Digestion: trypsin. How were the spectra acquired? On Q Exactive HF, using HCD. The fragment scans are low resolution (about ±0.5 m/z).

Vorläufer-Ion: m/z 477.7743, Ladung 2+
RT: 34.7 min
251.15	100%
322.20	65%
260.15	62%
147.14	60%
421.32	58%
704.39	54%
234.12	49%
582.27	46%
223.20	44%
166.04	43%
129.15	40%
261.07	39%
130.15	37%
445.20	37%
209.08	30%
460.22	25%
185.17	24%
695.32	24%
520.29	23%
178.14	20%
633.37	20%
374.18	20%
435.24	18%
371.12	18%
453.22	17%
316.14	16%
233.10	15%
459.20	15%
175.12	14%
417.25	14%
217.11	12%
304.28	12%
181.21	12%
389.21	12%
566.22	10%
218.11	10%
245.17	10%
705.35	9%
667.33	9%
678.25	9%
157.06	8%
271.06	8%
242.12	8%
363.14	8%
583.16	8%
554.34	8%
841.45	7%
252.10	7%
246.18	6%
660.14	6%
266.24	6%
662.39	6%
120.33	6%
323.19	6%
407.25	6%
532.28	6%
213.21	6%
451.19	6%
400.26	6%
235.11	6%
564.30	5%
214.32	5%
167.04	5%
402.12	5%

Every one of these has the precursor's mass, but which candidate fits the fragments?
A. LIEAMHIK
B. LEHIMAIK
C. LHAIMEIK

C = LHAIMEIK.

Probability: 0.99
Peak labels:
147.14,y1 +K
260.15,y2 +I
389.21,y3 +E
520.29,y4 +M
633.37,y5 +I
704.39,y6 +A
841.45,y7 +H
421.32,y7^2
251.15,b2 +LH
322.20,b3 +A
435.24,b4 +I
566.22,b5 +M
695.32,b6 +E
129.15,y1-18
242.12,y2-18
233.10,b2-18
417.25,b4-18
223.20,a2
407.25,a4
667.33,a6
705.35,y6 isotope